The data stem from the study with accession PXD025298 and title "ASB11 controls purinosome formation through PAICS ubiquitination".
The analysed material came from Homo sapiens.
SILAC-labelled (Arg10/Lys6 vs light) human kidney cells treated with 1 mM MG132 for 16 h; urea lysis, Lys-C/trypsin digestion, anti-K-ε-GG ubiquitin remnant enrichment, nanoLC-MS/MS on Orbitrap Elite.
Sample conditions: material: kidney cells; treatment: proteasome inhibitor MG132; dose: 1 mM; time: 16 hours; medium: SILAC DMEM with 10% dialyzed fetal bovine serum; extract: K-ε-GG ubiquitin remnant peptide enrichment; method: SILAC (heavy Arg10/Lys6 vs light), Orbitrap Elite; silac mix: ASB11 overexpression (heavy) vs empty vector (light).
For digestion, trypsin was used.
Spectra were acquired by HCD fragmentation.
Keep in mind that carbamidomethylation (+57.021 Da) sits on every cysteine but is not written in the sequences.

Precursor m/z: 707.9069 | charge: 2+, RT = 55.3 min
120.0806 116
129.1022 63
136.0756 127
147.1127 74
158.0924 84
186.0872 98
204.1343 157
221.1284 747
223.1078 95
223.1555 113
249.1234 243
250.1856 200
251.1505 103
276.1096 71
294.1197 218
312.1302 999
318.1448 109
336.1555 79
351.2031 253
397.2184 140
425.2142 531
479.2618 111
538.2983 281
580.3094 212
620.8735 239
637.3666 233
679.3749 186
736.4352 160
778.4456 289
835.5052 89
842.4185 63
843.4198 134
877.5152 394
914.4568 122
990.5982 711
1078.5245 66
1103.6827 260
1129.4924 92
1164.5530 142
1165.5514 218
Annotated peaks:
- immonium F, 120.0806
- y1-H2O, 129.1022
- y1, 147.1127
- y2, 204.1343
- int(HI-CO), 223.1555
- int(HI), 251.1505
- b3-H2O, 294.1197
- b3, 312.1302
- y3, 351.2031
- a4, 397.2184
- b4, 425.2142
- y4, 479.2618
- b5, 538.2983
- y5, 580.3094
- y11^2+, 620.8735
- b6, 637.3666
- y6, 679.3749
- b7, 736.4352
- y7, 778.4456
- b8, 835.5052
- y8, 877.5152
- y9, 990.5982
- y10, 1103.6827
Hits:
* SSHILVVVTQFGK, 0.99
Molecular formula: C65H107N17O18
Monoisotopic mass: 1413.7980 Da
Matched intensity: 69%
Bond coverage: 11 of 12
Precursor neutral mass: 1413.799 Da
Peptide ends: one end was not made by the enzyme